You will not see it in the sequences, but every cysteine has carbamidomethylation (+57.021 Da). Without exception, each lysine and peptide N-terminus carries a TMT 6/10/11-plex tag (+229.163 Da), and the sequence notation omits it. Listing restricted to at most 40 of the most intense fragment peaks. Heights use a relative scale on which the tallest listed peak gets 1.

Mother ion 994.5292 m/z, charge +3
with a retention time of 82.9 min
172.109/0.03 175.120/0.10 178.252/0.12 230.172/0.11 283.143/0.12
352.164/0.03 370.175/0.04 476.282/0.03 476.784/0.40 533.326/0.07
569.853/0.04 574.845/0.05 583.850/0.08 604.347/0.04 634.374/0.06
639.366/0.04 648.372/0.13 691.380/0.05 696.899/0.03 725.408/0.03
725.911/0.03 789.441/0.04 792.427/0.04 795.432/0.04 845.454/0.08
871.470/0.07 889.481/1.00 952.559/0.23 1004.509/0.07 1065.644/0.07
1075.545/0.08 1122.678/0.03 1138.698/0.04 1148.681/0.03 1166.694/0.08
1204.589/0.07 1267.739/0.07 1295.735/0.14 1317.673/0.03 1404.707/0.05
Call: SKYDLTEPGQSLEADPTSGTSALR [very strong]
Modified residues: only the fixed ones; Molecular formula: C122[13C]8H211N31[15N]2O46; Backbone bonds with an ion: 16 of 23; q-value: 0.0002; Taxon: Desulfitobacterium hafniense
Explained peaks: 175.120 (y1) | 230.172 (tag ion) | 283.143 (internal PGQ) | 370.175 (internal PGQS) | 476.784 (b4(2+)) | 533.326 (b5(2+)) | 574.845 (b6-H2O(2+)) | 583.850 (b6(2+)) | 604.347 (y6) | 639.366 (b7-H2O(2+)) | 648.372 (b7(2+)) | 691.380 (y7) | 696.899 (b8(2+)) | 725.408 (b9(2+)) | 725.911 (b9(2+)+i) | 789.441 (b10(2+)) | 792.427 (y8) | 871.470 (y9-H2O) | 889.481 (y9) | 952.559 (b4) | 1004.509 (y10) | 1065.644 (b5) | 1075.545 (y11) | 1138.698 (a6) | 1148.681 (b6-H2O) | 1166.694 (b6) | 1204.589 (y12) | 1267.739 (a7) | 1295.735 (b7) | 1317.673 (y13) | 1404.707 (y14)

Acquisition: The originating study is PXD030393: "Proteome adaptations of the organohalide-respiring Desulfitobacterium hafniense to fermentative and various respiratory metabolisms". Taxonomy: Desulfitobacterium hafniense DCB-2. Digestion protease: trypsin. Which instrument and fragmentation? Orbitrap Fusion Lumos and HCD.